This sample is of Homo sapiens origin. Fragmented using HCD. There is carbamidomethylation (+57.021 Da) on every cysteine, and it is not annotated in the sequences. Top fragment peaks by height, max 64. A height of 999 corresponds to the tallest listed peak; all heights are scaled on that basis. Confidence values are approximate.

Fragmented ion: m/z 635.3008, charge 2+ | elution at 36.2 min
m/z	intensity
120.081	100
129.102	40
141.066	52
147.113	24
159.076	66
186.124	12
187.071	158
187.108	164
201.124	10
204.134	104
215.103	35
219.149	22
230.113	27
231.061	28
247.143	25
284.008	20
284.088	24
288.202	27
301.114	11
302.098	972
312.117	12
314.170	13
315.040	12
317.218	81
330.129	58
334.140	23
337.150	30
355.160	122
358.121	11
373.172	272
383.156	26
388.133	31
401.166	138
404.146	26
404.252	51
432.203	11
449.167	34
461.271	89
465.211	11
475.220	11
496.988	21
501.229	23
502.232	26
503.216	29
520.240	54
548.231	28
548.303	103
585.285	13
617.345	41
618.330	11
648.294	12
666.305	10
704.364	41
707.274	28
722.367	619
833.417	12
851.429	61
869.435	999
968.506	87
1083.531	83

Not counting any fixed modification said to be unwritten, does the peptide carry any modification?
No, nothing to report.

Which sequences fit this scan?
ADDVFSSSGSLGK - 99%

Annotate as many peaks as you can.
120.081 imm. F; 129.102 y1-H2O; 147.113 y1; 159.076 a2; 186.124 y2-H2O; 187.071 b2; 187.108 y2-NH3; 201.124 SL internal; 204.134 y2; 215.103 DV internal; 219.149 VF-CO internal; 231.061 DD internal; 247.143 VF internal; 284.088 b3-H2O; 302.098 b3; 317.218 y3; 330.129 DDV internal; 373.172 a4; 383.156 b4-H2O; 401.166 b4; 404.252 y4; 461.271 y5; 520.240 a5; 548.231 b5; 548.303 y6; 722.367 y8; 851.429 y9-H2O; 869.435 y9; 968.506 y10; 1083.531 y11

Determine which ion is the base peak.
The peak at m/z 869.435 is y9: the last 9 residues (FSSSGSLGK), charge 1+.

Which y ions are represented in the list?
y1, y2, y3, y4, y5, y6, y8, y9, y10 and y11.